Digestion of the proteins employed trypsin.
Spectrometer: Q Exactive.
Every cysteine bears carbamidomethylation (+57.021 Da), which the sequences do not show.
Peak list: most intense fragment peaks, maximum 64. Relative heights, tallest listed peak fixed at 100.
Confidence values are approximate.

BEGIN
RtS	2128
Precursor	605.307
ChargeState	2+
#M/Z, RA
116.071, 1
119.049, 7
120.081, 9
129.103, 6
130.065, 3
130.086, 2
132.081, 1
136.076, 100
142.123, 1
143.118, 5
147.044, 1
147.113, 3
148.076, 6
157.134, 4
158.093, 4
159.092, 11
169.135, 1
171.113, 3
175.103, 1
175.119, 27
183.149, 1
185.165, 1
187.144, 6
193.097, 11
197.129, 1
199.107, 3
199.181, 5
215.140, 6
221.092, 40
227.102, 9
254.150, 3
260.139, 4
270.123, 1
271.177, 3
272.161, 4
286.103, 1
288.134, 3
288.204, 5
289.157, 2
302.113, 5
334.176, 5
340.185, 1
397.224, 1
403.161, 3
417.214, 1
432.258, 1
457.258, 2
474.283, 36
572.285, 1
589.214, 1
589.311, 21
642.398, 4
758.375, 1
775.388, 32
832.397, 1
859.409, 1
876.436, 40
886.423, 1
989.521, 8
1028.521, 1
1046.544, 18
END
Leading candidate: YGLTWN[Deamidated]WLR [very strong, 99%]
Elemental formula: C59H80N14O14
Intensity explained: 83%
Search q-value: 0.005
Measured neutral mass: 1208.599 Da
Residues whose order the peaks leave open: none
Peak annotations: imm. Y at 136.076 | internal GL-CO at 143.118 | y1-NH3 at 158.093 | imm. W at 159.092 | internal GL at 171.113 | y1 at 175.119 | internal LT-CO at 187.144 | a2 at 193.097 | internal LT-H2O at 197.129 | internal LT at 215.140 | b2 at 221.092 | internal GLT-H2O at 254.150 | internal TW-CO at 260.139 | internal TW-H2O at 270.123 | y2-NH3 at 271.177 | internal GLT at 272.161 | internal TW at 288.134 | y2 at 288.204 | internal WN[Deamidated] at 302.113 | b3 at 334.176 | internal TWN[Deamidated] at 403.161 | b4-H2O at 417.214 | y3-NH3 at 457.258 | y3 at 474.283 | y4-NH3 at 572.285 | y4 at 589.311 | y5 at 775.388 | y6-NH3 at 859.409 | y6 at 876.436 | y7 at 989.521 | y8 at 1046.544